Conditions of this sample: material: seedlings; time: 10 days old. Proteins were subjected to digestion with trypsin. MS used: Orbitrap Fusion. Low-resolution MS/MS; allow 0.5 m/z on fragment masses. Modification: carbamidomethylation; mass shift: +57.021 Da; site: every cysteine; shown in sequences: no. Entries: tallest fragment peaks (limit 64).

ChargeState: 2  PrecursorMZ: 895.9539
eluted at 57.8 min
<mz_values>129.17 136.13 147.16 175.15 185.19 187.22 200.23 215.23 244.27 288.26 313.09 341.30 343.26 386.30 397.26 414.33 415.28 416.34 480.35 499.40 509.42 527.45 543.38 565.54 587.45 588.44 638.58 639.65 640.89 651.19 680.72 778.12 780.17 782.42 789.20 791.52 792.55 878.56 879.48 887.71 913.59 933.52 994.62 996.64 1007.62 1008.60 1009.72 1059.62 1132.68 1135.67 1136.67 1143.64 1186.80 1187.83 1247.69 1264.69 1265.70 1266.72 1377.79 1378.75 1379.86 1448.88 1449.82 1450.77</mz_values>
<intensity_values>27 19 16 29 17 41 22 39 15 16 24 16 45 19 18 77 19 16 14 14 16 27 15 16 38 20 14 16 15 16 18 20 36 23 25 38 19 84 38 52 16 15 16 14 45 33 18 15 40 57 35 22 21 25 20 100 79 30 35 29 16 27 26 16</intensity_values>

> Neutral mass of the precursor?
The m/z less the proton mass (1.00728), all multiplied by 2, is 1789.893 Da.

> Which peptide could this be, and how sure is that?
TLQAIEQESGFGNQLR
Probability: 0.99

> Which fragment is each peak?
175.15 = y1; 187.22 = a2; 215.23 = b2; 288.26 = y2; 343.26 = b3; 386.30 = a4; 397.26 = b4-NH3; 414.33 = b4; 415.28 = b4 isotope; 416.34 = y3; 499.40 = a5; 509.42 = b5-H2O; 527.45 = b5; 587.45 = y5; 638.58 = b6-H2O; 789.20 = y14 2+; 791.52 = y7; 792.55 = y7 isotope; 878.56 = y8; 879.48 = y8 isotope; 913.59 = b8; 1007.62 = y9; 1008.60 = y9 isotope; 1135.67 = y10; 1136.67 = y10 isotope; 1247.69 = y11-NH3; 1264.69 = y11; 1265.70 = y11 isotope; 1377.79 = y12; 1378.75 = y12 isotope; 1448.88 = y13; 1449.82 = y13 isotope

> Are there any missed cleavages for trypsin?
No missed cleavages.

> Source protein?
Nuclear pore complex protein NUP107 (NUP107, Q8L748), residues 374 to 389 (not unique: other genes encoding it, 2).